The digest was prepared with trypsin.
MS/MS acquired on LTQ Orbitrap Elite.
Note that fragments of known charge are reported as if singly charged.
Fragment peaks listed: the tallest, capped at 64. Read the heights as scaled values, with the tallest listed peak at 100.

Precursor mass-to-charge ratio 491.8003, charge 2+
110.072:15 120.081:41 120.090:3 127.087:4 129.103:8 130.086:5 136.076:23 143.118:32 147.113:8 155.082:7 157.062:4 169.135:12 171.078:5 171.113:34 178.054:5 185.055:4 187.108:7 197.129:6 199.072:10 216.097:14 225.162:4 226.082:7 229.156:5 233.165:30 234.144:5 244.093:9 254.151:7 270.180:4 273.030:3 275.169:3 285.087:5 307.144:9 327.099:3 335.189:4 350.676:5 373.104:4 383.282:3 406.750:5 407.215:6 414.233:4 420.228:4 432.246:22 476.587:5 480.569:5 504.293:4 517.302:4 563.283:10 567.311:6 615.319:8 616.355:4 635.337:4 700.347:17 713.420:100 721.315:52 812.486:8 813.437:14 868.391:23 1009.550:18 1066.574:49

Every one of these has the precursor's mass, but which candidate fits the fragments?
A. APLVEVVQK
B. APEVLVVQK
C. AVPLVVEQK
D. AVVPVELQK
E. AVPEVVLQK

The answer is D, AVVPVELQK. Matched b and y fragment ions: 2 for A, 2 for B, 5 for C, 9 for D and 5 for E.

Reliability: 99%
Annotation:
mz,ion
129.10,y(1)-H2O
130.09,y(1)-NH3
143.12,a(2)
147.11,y(1)
171.11,b(2)
270.18,b(3)
275.17,y(2)
406.75,y(7)^2
517.30,y(4)
567.31,PVELQ internal
616.36,y(5)
713.42,y(6)
812.49,y(7)